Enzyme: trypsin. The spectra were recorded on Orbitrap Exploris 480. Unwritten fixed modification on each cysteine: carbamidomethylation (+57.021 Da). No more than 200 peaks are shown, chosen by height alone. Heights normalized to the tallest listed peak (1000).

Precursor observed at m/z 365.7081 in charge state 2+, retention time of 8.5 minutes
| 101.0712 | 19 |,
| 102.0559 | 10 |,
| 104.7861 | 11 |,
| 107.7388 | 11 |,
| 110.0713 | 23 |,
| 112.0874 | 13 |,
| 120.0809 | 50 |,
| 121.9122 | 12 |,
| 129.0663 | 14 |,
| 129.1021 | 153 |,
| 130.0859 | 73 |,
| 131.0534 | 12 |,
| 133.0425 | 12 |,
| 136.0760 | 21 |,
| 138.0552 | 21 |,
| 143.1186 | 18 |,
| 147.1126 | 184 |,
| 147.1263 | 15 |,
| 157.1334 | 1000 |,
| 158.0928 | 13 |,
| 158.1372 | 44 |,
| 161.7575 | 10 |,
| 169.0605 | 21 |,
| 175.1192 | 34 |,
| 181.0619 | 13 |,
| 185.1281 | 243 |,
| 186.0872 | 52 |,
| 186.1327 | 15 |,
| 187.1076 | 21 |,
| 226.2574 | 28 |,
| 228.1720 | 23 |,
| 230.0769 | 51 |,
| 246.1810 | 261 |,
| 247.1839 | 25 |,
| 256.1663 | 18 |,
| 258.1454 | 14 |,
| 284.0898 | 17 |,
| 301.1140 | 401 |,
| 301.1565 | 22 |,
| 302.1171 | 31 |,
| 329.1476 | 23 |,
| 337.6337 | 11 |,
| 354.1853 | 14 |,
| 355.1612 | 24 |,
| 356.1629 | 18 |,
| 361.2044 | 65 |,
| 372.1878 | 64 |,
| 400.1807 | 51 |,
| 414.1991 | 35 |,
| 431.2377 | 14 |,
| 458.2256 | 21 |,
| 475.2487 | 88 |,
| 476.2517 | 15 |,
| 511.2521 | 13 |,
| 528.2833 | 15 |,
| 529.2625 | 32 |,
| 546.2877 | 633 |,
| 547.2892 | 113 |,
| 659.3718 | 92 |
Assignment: ALANDVK, probability 99%
Modifications: none
Chemical formula: C31H55N9O11
Precursor mass error: -0.6 ppm
Share of listed intensity explained: 86%
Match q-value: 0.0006
Measured neutral mass: 729.402 Da
Fragment ions:
mz,ion
157.1334,a(2)
546.2877,y(5)
301.1140,int AND
246.1810,y(2)
185.1281,b(2)
147.1126,y(1)
129.1021,y(1)-H2O
547.2892,y(5)+i
659.3718,y(6)
475.2487,y(4)
130.0859,y(1)-NH3
361.2044,y(3)
186.0872,int AN
230.0769,int ND
400.1807,int ANDV
158.1372,a(2)+i
414.1991,int LAND
529.2625,y(5)-NH3
302.1171,int AND+i
247.1839,y(2)+i
329.1476,int NDV
228.1720,a(3)
458.2256,y(4)-NH3
256.1663,b(3)
186.1327,b(2)+i
476.2517,y(4)+i
158.0928,int AN-CO